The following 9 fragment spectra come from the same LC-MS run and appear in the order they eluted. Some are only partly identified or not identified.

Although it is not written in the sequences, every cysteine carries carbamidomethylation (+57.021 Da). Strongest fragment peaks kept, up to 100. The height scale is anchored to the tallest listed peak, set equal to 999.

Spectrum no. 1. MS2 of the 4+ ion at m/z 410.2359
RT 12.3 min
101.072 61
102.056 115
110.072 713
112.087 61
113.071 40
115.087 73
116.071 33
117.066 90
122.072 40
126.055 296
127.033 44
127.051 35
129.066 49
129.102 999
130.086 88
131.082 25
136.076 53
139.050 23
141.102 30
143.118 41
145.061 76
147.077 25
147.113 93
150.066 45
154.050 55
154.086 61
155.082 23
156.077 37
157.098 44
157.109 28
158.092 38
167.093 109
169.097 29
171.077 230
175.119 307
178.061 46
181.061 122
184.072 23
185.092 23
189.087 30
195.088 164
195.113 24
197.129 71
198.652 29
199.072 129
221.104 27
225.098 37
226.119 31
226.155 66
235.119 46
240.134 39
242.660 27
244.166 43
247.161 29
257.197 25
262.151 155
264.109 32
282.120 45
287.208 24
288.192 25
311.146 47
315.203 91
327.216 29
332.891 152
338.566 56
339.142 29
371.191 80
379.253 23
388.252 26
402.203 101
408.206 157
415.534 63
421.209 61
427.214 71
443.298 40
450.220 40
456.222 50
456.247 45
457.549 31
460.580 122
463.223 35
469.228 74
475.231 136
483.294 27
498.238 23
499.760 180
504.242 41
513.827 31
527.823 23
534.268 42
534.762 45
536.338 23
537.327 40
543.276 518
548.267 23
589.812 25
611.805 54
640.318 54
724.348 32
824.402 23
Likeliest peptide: unassigned

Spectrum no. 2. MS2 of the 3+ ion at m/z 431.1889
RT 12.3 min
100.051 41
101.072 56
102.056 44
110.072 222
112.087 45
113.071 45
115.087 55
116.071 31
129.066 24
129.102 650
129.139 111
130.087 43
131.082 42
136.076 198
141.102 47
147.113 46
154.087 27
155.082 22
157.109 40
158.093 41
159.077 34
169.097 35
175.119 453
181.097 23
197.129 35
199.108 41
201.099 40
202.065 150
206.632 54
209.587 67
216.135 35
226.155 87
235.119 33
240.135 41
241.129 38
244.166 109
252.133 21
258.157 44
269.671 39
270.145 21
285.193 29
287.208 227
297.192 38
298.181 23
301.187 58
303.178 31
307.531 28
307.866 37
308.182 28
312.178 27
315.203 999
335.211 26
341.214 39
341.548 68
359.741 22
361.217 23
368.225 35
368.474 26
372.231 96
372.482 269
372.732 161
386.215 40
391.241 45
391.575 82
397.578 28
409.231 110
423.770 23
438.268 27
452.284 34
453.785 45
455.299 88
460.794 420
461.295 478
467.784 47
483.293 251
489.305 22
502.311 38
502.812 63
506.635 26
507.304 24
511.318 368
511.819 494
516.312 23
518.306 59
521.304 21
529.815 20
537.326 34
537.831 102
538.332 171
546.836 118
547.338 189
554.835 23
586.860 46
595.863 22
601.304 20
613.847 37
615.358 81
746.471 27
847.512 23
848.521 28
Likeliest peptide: unassigned

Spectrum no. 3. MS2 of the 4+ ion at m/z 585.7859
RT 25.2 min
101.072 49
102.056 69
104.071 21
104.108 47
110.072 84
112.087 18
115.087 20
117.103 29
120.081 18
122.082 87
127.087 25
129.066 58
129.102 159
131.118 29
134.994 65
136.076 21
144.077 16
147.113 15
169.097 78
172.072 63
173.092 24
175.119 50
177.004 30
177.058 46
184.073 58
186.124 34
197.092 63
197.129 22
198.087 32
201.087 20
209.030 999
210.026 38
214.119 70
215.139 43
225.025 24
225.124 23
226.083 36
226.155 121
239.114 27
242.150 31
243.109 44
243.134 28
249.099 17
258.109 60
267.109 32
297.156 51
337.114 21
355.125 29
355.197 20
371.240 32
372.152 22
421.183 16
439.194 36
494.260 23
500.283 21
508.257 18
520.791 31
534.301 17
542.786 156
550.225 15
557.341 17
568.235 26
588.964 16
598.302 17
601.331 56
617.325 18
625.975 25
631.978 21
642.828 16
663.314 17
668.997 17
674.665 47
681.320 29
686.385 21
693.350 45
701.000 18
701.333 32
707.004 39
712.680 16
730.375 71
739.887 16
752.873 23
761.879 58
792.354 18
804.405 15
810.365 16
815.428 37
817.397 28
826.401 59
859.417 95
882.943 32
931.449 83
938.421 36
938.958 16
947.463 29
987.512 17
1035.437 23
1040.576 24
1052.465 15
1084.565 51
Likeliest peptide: unassigned

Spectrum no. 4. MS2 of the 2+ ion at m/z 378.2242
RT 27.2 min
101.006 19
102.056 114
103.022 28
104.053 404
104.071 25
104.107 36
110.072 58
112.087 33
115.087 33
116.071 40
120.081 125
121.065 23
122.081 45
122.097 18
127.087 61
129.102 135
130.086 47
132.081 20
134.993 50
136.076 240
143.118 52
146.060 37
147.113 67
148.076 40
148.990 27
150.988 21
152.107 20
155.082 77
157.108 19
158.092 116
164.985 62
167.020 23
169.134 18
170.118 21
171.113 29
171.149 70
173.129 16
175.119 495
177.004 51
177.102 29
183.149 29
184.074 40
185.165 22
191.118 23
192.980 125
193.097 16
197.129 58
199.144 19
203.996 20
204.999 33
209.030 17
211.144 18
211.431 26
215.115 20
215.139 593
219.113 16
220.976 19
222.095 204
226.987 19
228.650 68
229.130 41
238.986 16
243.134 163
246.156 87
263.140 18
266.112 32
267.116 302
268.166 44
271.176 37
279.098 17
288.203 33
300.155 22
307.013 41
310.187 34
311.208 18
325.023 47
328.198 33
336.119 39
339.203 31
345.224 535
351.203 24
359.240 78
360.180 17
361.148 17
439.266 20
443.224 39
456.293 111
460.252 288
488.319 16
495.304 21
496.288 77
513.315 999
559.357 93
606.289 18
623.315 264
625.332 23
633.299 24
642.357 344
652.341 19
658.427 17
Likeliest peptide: LEGPLAR
How sure: 95%
Could also be: none in contention
Matched peaks:
ion	m/z
y1	175.119
y2	246.156
y3	359.240
y4	456.293
y4^2+	228.650
y5	513.315
y6	642.357
b2	243.134
b3	300.155
y1-H2O	157.108
y1-NH3	158.092
y2-NH3	229.130
y4-NH3	439.266
y5-NH3	496.288
y6-NH3	625.332
a2	215.139
internal-GPL	268.166
internal-GPLA	339.203
immonium E	102.056
immonium R-NH3	112.087

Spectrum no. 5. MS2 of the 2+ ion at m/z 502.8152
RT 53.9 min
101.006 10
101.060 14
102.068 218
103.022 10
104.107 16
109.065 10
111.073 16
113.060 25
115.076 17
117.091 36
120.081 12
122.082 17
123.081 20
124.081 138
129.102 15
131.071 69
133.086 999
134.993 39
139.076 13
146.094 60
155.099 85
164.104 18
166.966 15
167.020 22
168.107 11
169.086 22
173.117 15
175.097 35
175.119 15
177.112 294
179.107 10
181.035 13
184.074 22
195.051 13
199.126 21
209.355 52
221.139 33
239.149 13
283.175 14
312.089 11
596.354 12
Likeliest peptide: no confident match

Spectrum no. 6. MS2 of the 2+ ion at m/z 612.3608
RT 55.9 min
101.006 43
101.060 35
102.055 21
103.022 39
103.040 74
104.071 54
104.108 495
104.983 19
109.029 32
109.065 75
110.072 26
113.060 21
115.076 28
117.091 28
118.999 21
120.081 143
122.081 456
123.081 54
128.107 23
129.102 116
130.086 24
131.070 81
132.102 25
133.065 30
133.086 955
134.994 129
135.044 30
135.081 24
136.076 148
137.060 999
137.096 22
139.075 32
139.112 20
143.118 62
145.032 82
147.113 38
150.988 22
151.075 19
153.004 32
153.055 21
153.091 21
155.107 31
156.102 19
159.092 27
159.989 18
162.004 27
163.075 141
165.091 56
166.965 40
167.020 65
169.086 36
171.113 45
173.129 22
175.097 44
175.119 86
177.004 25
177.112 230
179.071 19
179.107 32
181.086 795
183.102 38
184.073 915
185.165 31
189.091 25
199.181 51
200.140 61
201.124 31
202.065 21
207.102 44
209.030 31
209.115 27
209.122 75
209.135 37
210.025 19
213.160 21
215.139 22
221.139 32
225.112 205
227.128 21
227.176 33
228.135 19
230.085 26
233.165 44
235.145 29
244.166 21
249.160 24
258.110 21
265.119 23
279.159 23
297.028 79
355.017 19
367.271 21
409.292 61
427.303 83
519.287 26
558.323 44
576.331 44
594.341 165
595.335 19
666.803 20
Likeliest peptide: none found

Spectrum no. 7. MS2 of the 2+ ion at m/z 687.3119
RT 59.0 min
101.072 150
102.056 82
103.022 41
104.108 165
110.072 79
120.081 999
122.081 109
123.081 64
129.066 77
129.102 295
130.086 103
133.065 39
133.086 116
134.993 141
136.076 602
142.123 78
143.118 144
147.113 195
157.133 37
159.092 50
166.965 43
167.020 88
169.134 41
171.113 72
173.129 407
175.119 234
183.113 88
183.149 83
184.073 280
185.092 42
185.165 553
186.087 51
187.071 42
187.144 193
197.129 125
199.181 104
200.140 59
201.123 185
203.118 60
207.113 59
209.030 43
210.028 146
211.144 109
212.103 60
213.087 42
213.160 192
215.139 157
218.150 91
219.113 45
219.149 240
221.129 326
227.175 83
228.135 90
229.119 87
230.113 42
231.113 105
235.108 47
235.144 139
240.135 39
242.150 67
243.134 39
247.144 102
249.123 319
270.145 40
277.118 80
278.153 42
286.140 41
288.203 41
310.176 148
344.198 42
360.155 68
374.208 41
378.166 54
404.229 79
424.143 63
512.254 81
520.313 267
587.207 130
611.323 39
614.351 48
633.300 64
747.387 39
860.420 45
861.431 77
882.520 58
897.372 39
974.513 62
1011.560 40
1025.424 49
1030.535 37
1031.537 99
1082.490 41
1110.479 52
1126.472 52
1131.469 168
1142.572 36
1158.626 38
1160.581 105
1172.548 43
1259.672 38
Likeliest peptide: none found

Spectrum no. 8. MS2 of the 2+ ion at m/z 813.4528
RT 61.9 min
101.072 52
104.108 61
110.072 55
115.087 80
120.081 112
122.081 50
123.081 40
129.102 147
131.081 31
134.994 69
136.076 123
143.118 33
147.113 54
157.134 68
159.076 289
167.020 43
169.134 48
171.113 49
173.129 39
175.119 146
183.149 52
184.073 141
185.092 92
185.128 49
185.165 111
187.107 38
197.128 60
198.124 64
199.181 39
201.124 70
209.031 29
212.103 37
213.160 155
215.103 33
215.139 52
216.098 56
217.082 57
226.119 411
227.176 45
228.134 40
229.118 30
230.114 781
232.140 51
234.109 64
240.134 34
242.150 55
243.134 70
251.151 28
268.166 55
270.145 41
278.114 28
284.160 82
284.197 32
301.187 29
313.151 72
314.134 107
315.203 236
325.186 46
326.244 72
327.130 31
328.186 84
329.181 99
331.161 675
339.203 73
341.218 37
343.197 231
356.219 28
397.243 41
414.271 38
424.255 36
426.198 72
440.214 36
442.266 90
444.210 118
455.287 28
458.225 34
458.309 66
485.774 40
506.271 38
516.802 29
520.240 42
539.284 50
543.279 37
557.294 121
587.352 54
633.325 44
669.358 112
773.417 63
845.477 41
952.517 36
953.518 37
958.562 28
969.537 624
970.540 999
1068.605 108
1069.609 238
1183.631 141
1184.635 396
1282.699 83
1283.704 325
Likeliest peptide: unknown
Some peaks fit a peptide that may have been co-isolated: TGAIVDVPVGEELLGR, charge 2, m/z 812.95; its peaks: b2 159.076, y1 175.119, b3 230.114, y2 232.140, b4 343.197, b5 442.266, y4 458.309, b6 557.294, y5 587.352, y7 773.417, y9 969.537, y10 1068.605, y11 1183.631, y12 1282.699

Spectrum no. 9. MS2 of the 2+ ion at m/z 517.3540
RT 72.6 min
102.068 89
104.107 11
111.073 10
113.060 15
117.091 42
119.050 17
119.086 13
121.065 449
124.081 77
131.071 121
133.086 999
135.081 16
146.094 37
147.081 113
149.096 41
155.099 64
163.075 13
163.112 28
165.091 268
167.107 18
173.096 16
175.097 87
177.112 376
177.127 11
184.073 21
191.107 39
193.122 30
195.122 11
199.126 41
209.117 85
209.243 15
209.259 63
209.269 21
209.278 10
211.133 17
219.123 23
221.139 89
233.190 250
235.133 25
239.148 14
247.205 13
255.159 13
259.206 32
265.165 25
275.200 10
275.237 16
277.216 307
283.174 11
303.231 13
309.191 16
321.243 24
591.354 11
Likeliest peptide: none found

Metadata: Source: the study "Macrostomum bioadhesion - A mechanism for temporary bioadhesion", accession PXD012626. Sample source (organism): Macrostomum lignano. Peptides were generated by digestion with trypsin. Instrument: Q Exactive, HCD.